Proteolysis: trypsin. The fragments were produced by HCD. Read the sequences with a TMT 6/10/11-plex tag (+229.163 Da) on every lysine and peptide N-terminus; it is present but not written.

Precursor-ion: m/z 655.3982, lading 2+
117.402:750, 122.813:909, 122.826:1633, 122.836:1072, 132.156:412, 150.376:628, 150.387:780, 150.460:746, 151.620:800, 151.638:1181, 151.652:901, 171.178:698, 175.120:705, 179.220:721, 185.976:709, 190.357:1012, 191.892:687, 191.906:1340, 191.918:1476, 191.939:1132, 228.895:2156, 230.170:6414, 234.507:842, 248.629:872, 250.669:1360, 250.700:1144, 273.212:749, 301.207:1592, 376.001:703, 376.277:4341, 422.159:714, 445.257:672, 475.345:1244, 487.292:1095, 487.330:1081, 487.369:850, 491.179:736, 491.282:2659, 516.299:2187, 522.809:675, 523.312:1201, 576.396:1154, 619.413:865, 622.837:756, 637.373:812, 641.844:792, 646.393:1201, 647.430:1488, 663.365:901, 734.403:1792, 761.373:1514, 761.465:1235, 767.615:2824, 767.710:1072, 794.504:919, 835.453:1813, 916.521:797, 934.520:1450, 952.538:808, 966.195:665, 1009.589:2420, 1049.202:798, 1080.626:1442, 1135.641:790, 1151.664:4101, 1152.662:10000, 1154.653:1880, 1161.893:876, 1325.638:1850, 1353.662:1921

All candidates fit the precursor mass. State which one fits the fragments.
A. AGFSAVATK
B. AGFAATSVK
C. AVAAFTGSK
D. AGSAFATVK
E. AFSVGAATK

Answer: D

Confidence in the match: very high, 99%
Fragment ions:
376.277: y1
475.345: y2
576.396: y3
647.430: y4
794.504: y5
1009.589: y8
301.207: b1
445.257: b3
516.299: b4
663.365: b5
734.403: b6
835.453: b7
934.520: b8
273.212: a1
646.393: prec-18^2+
230.170: intact tag